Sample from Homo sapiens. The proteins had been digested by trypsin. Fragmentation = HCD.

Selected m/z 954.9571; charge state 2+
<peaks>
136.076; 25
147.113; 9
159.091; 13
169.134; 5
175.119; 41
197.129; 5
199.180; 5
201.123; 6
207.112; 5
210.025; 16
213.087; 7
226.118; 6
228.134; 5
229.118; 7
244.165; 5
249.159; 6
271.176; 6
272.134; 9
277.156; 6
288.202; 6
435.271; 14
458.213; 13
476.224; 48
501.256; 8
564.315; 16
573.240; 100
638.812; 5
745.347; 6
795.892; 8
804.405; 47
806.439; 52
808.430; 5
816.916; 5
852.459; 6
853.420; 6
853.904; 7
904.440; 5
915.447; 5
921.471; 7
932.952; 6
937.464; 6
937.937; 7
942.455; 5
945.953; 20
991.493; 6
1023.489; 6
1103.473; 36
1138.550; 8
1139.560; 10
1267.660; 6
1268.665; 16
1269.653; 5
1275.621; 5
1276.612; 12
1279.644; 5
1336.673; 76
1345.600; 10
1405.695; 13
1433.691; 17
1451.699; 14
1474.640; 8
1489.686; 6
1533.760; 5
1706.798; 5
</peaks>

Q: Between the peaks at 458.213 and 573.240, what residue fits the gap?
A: The two peaks differ by 115.027; this matches asparagine (N) with deamidation, residue mass 115.027.

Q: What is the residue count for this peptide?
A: Number of residues: 16.

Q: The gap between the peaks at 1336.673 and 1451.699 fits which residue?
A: The residue matching the gap of 115.026 is asparagine (N) with deamidation, residue mass 115.027.

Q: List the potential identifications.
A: WDRN(deam)GSGTLDLEEFLR 0.99

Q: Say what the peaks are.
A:
imm W: 159.091
y1: 175.119
internal-LD-CO: 201.123
internal-LD: 229.118
y2-NH3: 271.176
internal-DR: 272.134
y2: 288.202
y3: 435.271
b3: 458.213
y4: 564.315
b4: 573.240
y14-NH3 2+: 795.892
y14 2+: 804.405
y6: 806.439
y7-NH3: 904.440
y7: 921.471
precursor-H2O 2+: 945.953
b10: 1103.473
y11: 1279.644
y12: 1336.673
b12: 1345.600
y13-H2O: 1433.691
y13: 1451.699
b13: 1474.640

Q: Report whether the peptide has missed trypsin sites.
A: Missed cleavages: 1; C-terminal to R3.

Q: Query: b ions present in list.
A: b3, b4, b10, b12 and b13.